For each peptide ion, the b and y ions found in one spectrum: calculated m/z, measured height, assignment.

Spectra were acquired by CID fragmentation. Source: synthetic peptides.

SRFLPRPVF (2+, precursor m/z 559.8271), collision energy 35
166.086, 4% (y1+)
244.140, 22% (b2+)
265.155, 3% (y2+)
301.176, 2% (b5++)
308.184, 2% (y5++)
362.207, 17% (y3+)
379.227, 74% (b6++)
391.209, 10% (b3+)
427.753, 13% (b7++)
438.261, 1% (y7++)
477.288, 61% (b8++)
504.293, 52% (b4+)
516.311, 9% (y8++)
518.309, 7% (y4+)
601.346, 5% (b5+)
615.361, 100% (y5+)
728.445, 39% (y6+)
757.447, 18% (b6+)
854.500, 2% (b7+)
875.514, 87% (y7+)
953.568, 2% (b8+)
1031.615, 1% (y8+)

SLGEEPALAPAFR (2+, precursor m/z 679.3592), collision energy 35
201.123, 1% (b2+)
258.145, 2% (b3+)
322.187, 1% (y2+)
373.221, 1% (y7++)
387.187, 5% (b4+)
393.224, 2% (y3+)
421.748, 5% (y8++)
486.269, 3% (y9++)
490.277, 57% (y4+)
516.230, 28% (b5+)
561.314, 37% (y5+)
579.301, 8% (y11++)
613.283, 1% (b6+)
635.843, 1% (y12++)
674.398, 6% (y6+)
684.320, 1% (b7+)
745.436, 3% (y7+)
797.404, 26% (b8+)
842.488, 100% (y8+)
868.441, 31% (b9+)
965.494, 1% (b10+)
971.531, 15% (y9+)
1036.531, 1% (b11+)
1100.573, 1% (y10+)
1157.595, 6% (y11+)
1183.599, 2% (b12+)

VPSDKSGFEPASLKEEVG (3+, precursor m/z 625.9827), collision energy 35
175.108, 1% (y2+)
197.128, 3% (b2+)
264.145, 1% (b5++)
281.148, 1% (y5++)
284.160, 1% (b3+)
304.150, 1% (y3+)
336.172, 1% (b7++)
381.206, 1% (y7++)
399.187, 2% (b4+)
409.706, 1% (b8++)
416.724, 1% (y8++)
433.193, 2% (y4+)
465.251, 100% (y9++)
474.227, 26% (b9++)
522.753, 9% (b10++)
527.282, 3% (b5+)
529.772, 3% (y10++)
558.272, 27% (b11++)
561.288, 8% (y5+)
601.788, 35% (b12++)
603.306, 7% (y11++)
614.314, 5% (b6+)
658.330, 8% (b13++)
671.336, 1% (b7+)
674.372, 9% (y6+)
675.333, 4% (y13++)
722.378, 5% (b14++)
739.380, 5% (y14++)
761.404, 27% (y7+)
796.894, 3% (y15++)
818.404, 5% (b8+)
832.441, 13% (y8+)
840.410, 60% (y16++)
851.420, 51% (b16++)
888.936, 31% (y17++)
900.954, 14% (b17++)
929.494, 29% (y9+)
947.447, 41% (b9+)
1044.500, 1% (b10+)
1058.536, 1% (y10+)
1115.537, 1% (b11+)
1202.569, 1% (b12+)
1205.605, 1% (y11+)
1262.626, 1% (y12+)
1315.653, 1% (b13+)
1349.658, 1% (y13+)
1477.753, 1% (y14+)
1592.780, 1% (y15+)

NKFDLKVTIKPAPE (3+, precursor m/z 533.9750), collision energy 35
195.610, 1% (b3++)
243.145, 5% (b2+)
245.113, 15% (y2+)
253.124, 1% (b4++)
271.153, 1% (y5++)
309.666, 1% (b5++)
316.150, 1% (y3+)
327.695, 1% (y6++)
373.713, 3% (b6++)
378.219, 1% (y7++)
390.214, 3% (b3+)
413.203, 5% (y4+)
423.248, 12% (b7++)
427.753, 5% (y8++)
473.771, 4% (b8++)
491.800, 6% (y9++)
505.241, 46% (b4+)
541.298, 8% (y5+)
548.342, 100% (y10++)
594.361, 3% (b10++)
605.856, 5% (y11++)
618.325, 13% (b5+)
642.887, 2% (b11++)
654.382, 15% (y6+)
678.406, 21% (b12++)
679.390, 38% (y12++)
743.437, 3% (y13++)
746.420, 12% (b6+)
755.430, 35% (y7+)
845.488, 1% (b7+)
854.498, 26% (y8+)
946.536, 1% (b8+)
982.593, 1% (y9+)
1059.620, 1% (b9+)
1095.677, 1% (y10+)
1187.715, 1% (b10+)
1210.704, 1% (y11+)

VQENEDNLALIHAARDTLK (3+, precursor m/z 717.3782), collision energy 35
228.134, 21% (b2+)
260.197, 1% (y2+)
352.208, 1% (y6++)
357.177, 10% (b3+)
361.245, 3% (y3+)
387.727, 1% (y7++)
456.257, 3% (y8++)
471.220, 4% (b4+)
476.271, 2% (y4+)
512.799, 2% (y9++)
569.341, 5% (y10++)
600.262, 6% (b5+)
604.859, 3% (y11++)
632.373, 1% (y5+)
661.401, 3% (y12++)
688.844, 2% (b12++)
703.410, 5% (y6+)
718.423, 1% (y13++)
724.362, 1% (b13++)
774.447, 2% (y7+)
775.936, 42% (y14++)
840.457, 30% (y15++)
895.445, 3% (b16++)
897.479, 100% (y16++)
911.506, 3% (y8+)
942.416, 1% (b8+)
945.969, 1% (b17++)
1002.511, 4% (b18++)
1024.590, 1% (y9+)
1026.029, 6% (y18++)
1126.537, 1% (b10+)
1137.674, 1% (y10+)
1208.711, 1% (y11+)
1239.622, 1% (b11+)
1321.795, 1% (y12+)
1376.680, 1% (b12+)
1435.838, 1% (y13+)
1447.718, 1% (b13+)
1518.755, 1% (b14+)

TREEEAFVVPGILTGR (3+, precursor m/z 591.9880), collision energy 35
175.119, 1% (y1+)
223.640, 1% (y4++)
232.140, 4% (y2+)
258.156, 1% (b2+)
280.182, 1% (y5++)
323.146, 1% (b5++)
333.188, 9% (y3+)
357.219, 77% (y7++)
387.199, 1% (b3+)
406.753, 13% (y8++)
432.198, 5% (b7++)
446.272, 10% (y4+)
456.287, 1% (y9++)
481.733, 31% (b8++)
516.241, 1% (b4+)
531.267, 77% (b9++)
559.356, 5% (y5+)
579.793, 8% (b10++)
608.304, 2% (b11++)
616.378, 8% (y6+)
645.284, 1% (b5+)
664.846, 17% (b12++)
694.383, 1% (y13++)
713.430, 100% (y7+)
716.321, 2% (b6+)
721.388, 17% (b13++)
758.904, 1% (y14++)
771.912, 17% (b14++)
800.422, 2% (b15++)
812.499, 8% (y8+)
836.954, 1% (y15++)
863.389, 3% (b7+)
911.567, 2% (y9+)
962.458, 18% (b8+)
1058.636, 1% (y10+)
1061.526, 23% (b9+)
1158.579, 1% (b10+)
1215.600, 1% (b11+)